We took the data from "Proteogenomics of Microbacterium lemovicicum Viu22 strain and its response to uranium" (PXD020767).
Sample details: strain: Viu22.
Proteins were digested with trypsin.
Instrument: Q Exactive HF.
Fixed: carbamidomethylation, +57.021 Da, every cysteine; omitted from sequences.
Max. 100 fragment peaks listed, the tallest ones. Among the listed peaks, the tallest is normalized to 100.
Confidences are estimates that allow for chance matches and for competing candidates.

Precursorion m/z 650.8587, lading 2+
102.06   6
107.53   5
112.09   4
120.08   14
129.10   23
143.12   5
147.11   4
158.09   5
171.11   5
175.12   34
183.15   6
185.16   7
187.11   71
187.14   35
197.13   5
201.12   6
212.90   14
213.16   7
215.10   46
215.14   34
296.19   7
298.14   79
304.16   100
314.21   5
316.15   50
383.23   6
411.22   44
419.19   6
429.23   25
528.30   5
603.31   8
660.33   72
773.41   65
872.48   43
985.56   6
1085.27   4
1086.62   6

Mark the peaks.
175.12 is y1 +R | 304.16 is y2 +E | 419.19 is y3 +D | 603.31 is y5 +AL | 660.33 is y6 +G | 773.41 is y7 +L | 872.48 is y8 +V | 985.56 is y9 +L | 1086.62 is y10 +T | 215.10 is b2 +DV | 316.15 is b3 +T | 429.23 is b4 +L | 528.30 is b5 +V | 158.09 is y1-17 | 298.14 is b3-18 | 411.22 is b4-18 | 187.11 is a2 | 143.12 is internal LG-28 | 171.11 is internal LG | 185.16 is internal LV-28 | 187.14 is internal TL-28 | 197.13 is internal TL-18 | 201.12 is internal VT | 213.16 is internal LV | 215.14 is internal TL | 296.19 is internal VTL-18 | 314.21 is internal VTL | 102.06 is E immonium | 112.09 is R-17 immonium

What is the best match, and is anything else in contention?
DVTLVLGALDER (firm, 99%)

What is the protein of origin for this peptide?
Uracil phosphoribosyltransferase (upp, A0ACD4B8R1, Microbacterium maritypicum), residues 177 to 188; number of other genes with the same peptide: 1.